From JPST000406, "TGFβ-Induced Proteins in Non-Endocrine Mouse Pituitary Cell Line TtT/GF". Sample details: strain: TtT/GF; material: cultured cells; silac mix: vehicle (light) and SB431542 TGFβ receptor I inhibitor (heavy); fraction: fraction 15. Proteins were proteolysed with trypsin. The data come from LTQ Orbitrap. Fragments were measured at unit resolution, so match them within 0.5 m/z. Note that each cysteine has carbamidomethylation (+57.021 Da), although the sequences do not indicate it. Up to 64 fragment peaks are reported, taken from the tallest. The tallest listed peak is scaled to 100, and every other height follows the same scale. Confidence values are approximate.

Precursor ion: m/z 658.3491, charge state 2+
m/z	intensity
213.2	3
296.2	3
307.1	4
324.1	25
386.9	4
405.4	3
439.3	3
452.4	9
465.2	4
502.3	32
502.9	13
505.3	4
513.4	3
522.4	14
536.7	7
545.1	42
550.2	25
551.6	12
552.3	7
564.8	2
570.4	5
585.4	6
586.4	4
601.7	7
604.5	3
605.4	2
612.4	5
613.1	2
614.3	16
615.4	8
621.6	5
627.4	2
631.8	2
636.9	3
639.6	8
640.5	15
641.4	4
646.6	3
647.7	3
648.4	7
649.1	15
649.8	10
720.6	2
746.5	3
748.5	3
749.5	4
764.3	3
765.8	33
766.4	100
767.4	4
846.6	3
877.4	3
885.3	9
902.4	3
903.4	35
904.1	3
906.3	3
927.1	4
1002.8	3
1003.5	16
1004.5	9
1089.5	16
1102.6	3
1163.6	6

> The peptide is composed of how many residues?
Number of residues: 11.

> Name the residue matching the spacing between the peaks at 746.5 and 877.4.
gap=130.9; residue=methionine (M); residue mass=131.0

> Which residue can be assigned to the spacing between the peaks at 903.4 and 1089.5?
Here the gap is 186.1, a match for tryptophan (W) with its residue mass of 186.1.

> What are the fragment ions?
{"y3-H2O": 307.1, "b5++": 324.1, "y8++": 452.4, "a4": 522.4, "y9++": 545.1, "b4": 550.2, "y5-H2O": 552.3, "p-H2O++": 649.1, "b6": 746.5, "y7-H2O": 748.5, "y7": 766.4, "y7 iso1": 767.4, "b7": 877.4, "y8-H2O": 885.3, "y8": 903.4, "y9": 1089.5, "b10": 1163.6}

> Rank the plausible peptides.
LLWHPVMNGDK[+6.0201]
Match confidence: very strong, 99%